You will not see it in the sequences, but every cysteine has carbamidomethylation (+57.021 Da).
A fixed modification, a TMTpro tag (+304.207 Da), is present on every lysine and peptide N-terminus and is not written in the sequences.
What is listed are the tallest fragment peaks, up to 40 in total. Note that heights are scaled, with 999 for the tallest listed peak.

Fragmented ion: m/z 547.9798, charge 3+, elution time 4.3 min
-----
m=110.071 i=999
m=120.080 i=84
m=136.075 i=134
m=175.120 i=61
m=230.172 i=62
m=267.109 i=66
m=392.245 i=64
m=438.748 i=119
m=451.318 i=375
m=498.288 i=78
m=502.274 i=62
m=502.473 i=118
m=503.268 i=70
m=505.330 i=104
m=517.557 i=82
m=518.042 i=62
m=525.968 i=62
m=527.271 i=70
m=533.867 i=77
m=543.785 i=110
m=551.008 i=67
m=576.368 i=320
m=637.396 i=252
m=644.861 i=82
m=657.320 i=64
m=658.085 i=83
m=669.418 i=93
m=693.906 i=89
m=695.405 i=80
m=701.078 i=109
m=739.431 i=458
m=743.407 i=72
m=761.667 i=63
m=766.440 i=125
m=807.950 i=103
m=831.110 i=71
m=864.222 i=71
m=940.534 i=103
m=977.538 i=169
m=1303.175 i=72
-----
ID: SLAYHEWK
Confidence: 0.99
Next best: nothing close
Formula: C65[13C]14H118N14[15N]4O19; Error: +0.2 ppm; Backbone bonds with an ion: 7 of 7; Protein match: Butyrophilin subfamily 3 member A3 (BTN3A3, O00478); Organism: Homo sapiens; Measured neutral mass: 1640.918 Da
Labelled peaks: 110.071 [imm H]; 136.075 [imm Y]; 267.109 [int. HE]; 392.245 [b1]; 438.748 [b5²⁺]; 451.318 [y1]; 503.268 [b6²⁺]; 505.330 [b2]; 576.368 [b3]; 637.396 [y2]; 739.431 [b4]; 766.440 [y3]

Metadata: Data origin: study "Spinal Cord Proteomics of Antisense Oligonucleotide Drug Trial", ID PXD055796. This one is from Homo sapiens. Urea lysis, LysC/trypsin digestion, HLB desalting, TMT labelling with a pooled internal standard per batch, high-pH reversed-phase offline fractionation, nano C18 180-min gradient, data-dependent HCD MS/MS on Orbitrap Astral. Sample conditions: run type: fraction series; material: spinal cord tissue; extract: high-pH reversed-phase peptide fraction; fraction: 05. Cleavage enzyme: trypsin. The fragmentation method was HCD, and the measurements were made on Orbitrap Astral.